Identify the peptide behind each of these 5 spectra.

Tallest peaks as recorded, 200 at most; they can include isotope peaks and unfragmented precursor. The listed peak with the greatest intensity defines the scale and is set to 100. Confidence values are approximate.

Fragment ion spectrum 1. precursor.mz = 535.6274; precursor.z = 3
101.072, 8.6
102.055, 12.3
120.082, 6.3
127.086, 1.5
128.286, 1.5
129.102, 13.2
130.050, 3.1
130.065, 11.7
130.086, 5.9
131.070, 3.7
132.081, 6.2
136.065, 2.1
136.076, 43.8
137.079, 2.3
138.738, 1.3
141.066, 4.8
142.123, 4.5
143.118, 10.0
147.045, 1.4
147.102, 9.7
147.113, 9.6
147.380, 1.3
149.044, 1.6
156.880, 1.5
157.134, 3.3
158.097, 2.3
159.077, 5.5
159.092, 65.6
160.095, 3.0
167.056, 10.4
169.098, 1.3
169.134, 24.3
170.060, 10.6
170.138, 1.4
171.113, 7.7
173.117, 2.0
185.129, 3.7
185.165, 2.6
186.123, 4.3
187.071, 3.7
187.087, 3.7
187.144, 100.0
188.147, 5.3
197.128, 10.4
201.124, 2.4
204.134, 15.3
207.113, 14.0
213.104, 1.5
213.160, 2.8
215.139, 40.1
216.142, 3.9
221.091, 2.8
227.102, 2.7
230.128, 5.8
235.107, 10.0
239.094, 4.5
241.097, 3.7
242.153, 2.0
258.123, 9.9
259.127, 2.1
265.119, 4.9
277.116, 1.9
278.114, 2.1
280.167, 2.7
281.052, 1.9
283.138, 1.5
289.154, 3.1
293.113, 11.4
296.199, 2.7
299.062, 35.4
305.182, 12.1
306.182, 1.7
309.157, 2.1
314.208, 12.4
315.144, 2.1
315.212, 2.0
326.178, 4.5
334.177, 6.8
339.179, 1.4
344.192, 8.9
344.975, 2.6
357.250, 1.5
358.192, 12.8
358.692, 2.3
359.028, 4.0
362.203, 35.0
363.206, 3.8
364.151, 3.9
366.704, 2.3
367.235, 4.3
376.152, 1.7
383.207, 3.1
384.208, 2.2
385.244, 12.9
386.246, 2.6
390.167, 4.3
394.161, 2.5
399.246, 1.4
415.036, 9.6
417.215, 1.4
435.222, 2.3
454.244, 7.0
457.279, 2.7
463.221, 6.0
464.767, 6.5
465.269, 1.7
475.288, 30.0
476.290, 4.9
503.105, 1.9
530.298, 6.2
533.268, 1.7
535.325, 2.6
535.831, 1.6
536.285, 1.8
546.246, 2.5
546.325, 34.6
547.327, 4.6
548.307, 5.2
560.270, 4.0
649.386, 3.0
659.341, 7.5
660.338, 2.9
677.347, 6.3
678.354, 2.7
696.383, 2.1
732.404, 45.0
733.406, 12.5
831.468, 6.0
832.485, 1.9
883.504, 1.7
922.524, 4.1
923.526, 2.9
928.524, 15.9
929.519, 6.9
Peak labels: Imm-E 102.055, y1-H2O 129.102, y1-NH3 130.086, Imm-Y 136.076, Imm-Y isotope 137.079, GT-H2O internal 141.066, VA-CO internal 143.118, y1 147.113, AI-CO internal 157.134, GT internal 159.077, Imm-W 159.092, Imm-W isotope 160.095, VA internal 171.113, AI internal 185.129, IV-CO internal 185.165, y2-H2O 186.123, a2 187.144, a2 isotope 188.147, b2-H2O 197.128, y2 204.134, AY-CO internal 207.113, IV internal 213.160, b2 215.139, b2 isotope 216.142, EP internal 227.102, WA-CO internal 230.128, AY internal 235.107, WA internal 258.123, WA internal isotope 259.127, YE-CO internal 265.119, YE internal 293.113, b3-H2O 296.199, y3 305.182, b3 314.208, b3 isotope 315.212, VAY internal 334.177, y4-H2O 344.192, a4 357.250, y7-NH3++ 358.192, y7-NH3++ isotope 358.692, y4 362.203, y4 isotope 363.206, AYE internal 364.151, y7++ 366.704, b4-H2O 367.235, PVW internal 383.207, b4 385.244, b4 isotope 386.246, YEP internal 390.167, PVWA internal 454.244, y5-H2O 457.279, VAYE internal 463.221, y9++ 464.767, y9++ isotope 465.269, y5 475.288, y5 isotope 476.290, b5-H2O 530.298, y6 546.325, y6 isotope 547.327, b5 548.307, b6-H2O 659.341, b6-H2O isotope 660.338, b6 677.347, b6 isotope 678.354, y7 732.404, y7 isotope 733.406, y8 831.468, y9 928.524
First choice: TIVAYEPVWAIGTGK
Estimated probability: 0.99
Explained intensity: 74%; Precursor neutral mass: 1603.860 Da; Order not shown by the fragments: T1-I2

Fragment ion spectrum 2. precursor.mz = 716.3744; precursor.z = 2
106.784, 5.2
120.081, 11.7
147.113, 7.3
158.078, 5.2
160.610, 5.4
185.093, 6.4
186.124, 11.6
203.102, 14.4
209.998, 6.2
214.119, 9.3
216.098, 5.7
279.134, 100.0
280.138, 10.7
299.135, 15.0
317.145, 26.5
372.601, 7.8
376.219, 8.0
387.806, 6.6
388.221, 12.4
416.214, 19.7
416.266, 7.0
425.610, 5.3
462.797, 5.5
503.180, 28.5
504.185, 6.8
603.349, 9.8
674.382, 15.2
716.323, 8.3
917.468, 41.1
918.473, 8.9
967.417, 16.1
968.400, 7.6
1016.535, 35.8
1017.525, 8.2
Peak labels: y1 147.113, b2-H2O 185.093, NV-CO internal 186.124, b2 203.102, NV internal 214.119, TN internal 216.098, b3-H2O 299.135, b3 317.145, y3 376.219, a4 388.221, b4 416.214, y6 603.349, y7 674.382, y10 917.468, y10 isotope 918.473, y11 1016.535
First choice: TTNVVGGEAGGITQK
Estimated probability: 0.99
Explained intensity: 50%; Precursor neutral mass: 1430.734 Da; Order not shown by the fragments: G6-E8, G10-I12, T13-Q14

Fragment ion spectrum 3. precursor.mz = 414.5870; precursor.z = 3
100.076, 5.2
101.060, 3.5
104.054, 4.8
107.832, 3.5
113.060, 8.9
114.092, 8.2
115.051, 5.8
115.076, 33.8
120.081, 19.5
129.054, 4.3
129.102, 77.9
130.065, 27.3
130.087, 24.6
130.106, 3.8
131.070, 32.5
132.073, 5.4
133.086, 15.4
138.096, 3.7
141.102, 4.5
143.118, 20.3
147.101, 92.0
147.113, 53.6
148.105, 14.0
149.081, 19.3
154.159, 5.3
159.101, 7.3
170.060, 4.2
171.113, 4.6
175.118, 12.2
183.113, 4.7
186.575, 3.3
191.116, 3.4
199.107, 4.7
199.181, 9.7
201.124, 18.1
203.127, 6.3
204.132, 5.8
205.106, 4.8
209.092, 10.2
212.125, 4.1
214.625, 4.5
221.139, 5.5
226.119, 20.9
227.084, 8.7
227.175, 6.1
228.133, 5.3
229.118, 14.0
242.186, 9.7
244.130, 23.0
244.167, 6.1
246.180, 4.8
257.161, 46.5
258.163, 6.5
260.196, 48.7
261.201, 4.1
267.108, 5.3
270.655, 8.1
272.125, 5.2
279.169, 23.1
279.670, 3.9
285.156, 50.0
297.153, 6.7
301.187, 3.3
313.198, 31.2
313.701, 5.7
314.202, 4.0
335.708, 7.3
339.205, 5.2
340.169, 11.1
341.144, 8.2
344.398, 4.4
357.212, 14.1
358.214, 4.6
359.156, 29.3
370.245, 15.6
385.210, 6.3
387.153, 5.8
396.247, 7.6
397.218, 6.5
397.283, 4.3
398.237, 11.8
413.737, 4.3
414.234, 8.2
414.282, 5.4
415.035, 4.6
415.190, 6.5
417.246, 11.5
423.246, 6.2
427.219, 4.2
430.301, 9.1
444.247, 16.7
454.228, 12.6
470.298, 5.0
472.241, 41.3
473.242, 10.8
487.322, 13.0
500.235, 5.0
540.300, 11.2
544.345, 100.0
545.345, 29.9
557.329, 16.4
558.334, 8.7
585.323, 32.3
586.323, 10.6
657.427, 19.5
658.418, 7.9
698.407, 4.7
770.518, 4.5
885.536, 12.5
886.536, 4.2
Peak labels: y1-H2O 129.102, y1-NH3 130.087, y1-H2O isotope 130.106, y1 147.113, a2 201.124, LGG internal 228.133, b2 229.118, y2-H2O 242.186, y5++ 244.167, y2 260.196, y2 isotope 261.201, LGGG internal 285.156, b3-H2O 339.205, b3 357.212, b3 isotope 358.214, DKD internal 359.156, y4 430.301, a4 444.247, b4-H2O 454.228, y5-NH3 470.298, b4 472.241, b4 isotope 473.242, y5 487.322, y6 544.345, y6 isotope 545.345, a5 557.329, a5 isotope 558.334, b5 585.323, b5 isotope 586.323, y7 657.427, b6 698.407, y8 770.518, y9 885.536, y9 isotope 886.536
First choice: IDKDILGGGIIK
Estimated probability: 0.99
Explained intensity: 47%; Precursor neutral mass: 1240.739 Da; Order not shown by the fragments: I1-D2, G9-I10

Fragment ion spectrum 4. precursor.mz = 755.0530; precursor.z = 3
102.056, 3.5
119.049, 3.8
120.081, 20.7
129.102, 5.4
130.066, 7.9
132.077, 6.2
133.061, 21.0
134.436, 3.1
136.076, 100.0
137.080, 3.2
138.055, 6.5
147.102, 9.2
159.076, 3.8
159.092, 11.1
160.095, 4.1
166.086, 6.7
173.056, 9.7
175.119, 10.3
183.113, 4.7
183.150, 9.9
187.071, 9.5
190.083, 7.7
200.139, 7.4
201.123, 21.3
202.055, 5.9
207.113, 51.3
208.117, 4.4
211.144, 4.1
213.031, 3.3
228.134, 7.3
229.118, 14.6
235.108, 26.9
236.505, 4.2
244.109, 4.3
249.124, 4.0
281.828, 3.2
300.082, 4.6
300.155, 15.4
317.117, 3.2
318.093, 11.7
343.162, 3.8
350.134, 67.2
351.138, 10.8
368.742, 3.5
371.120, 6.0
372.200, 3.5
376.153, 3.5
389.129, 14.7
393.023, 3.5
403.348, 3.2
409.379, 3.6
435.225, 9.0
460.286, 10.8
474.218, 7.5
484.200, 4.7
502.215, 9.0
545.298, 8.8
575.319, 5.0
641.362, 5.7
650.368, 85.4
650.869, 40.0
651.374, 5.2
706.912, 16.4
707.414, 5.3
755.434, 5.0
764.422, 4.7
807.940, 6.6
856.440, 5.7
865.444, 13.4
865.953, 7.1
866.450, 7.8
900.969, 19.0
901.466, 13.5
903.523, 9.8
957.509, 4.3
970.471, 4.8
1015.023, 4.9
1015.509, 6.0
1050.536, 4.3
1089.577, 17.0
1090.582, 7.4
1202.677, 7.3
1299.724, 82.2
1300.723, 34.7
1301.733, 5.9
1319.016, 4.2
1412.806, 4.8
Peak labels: Imm-E 102.056, Imm-Y 136.076, Imm-Y isotope 137.080, AD-CO internal 159.076, y1 175.119, SL-H2O internal 183.113, IP-CO internal 183.150, AD internal 187.071, SL internal 201.123, a2 207.113, a2 isotope 208.117, IP internal 211.144, DL internal 229.118, b2 235.108, DSD-H2O internal 300.082, ADL internal 300.155, DSD internal 318.093, b3 350.134, b3 isotope 351.138, ADSD internal 389.129, y4 460.286, y10++ 545.298, y5 575.319, y12-H2O++ 641.362, y12++ 650.368, y12++ isotope 650.869, y12++ 2nd isotope 651.374, y13++ 706.912, y13++ isotope 707.414, y14++ 764.422, y15++ 807.940, y16-H2O++ 856.440, y16++ 865.444, y16++ isotope 865.953, y16++ 2nd isotope 866.450, y17++ 900.969, y17++ isotope 901.466, y8 903.523, y18++ 957.509, y19++ 1015.023, y20++ 1050.536, y10 1089.577, y10 isotope 1090.582, y11 1202.677, y12 1299.724, y12 isotope 1300.723, y12 2nd isotope 1301.733, y13 1412.806
First choice: YADLADSDIPLGESLKDTIAR
Estimated probability: 0.99
Explained intensity: 77%; Precursor neutral mass: 2262.137 Da; Order not shown by the fragments: G12-E13, S14-K16, T18-A20

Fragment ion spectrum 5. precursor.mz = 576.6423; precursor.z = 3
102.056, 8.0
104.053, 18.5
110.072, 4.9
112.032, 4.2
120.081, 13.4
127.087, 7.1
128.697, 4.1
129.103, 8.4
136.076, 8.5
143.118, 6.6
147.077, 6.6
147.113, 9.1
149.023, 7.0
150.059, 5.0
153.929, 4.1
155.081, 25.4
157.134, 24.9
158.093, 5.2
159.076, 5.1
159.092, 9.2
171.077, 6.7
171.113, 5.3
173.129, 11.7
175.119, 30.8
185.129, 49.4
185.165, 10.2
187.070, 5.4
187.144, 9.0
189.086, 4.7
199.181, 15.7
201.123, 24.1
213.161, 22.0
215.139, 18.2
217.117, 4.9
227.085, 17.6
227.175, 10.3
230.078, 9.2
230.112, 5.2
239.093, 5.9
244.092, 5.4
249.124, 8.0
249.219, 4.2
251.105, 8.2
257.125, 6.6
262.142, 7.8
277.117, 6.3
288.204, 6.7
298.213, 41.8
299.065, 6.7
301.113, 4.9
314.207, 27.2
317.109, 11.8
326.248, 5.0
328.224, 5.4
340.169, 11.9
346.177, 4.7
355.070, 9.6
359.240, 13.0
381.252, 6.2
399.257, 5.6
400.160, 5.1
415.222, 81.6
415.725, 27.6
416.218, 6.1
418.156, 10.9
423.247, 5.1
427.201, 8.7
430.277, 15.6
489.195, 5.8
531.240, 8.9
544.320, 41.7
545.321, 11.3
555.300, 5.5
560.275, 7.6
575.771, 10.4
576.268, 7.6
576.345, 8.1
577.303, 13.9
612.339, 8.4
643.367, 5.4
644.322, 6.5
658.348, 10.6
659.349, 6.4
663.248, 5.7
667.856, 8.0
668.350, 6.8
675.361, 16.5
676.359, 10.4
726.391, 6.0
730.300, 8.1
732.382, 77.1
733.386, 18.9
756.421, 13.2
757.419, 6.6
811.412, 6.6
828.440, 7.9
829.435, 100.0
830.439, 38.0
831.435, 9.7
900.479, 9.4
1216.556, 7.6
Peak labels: Imm-M 104.053, PG-CO internal 127.087, PG internal 155.081, a2 157.134, y1-NH3 158.093, DA-CO internal 159.076, TS-H2O internal 171.077, y1 175.119, b2 185.129, DA internal 187.070, LT-CO internal 187.144, TS internal 189.086, IL-CO internal 199.181, LT internal 215.139, IL internal 227.175, GGD internal 230.078, GDA internal 244.092, NAA internal 257.125, y2 288.204, b3 298.213, GGDA internal 301.113, SGGD internal 317.109, ILT internal 328.224, y3 359.240, AILT internal 399.257, y8++ 415.222, y8++ isotope 415.725, y4 430.277, y5 544.320, y5 isotope 545.321, y6 675.361, y6 isotope 676.359, y7 732.382, y7 isotope 733.386, b9 828.440, y8 829.435, y8 isotope 830.439, y8 2nd isotope 831.435, y9 900.479
First choice: LAILTSGGDAPGMNAAIR
Estimated probability: 0.99
Explained intensity: 61%; Precursor neutral mass: 1726.905 Da; Order not shown by the fragments: L1-A2, L4-D9

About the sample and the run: Enzyme: trypsin. Instrument = Q Exactive HF; fragmentation = HCD.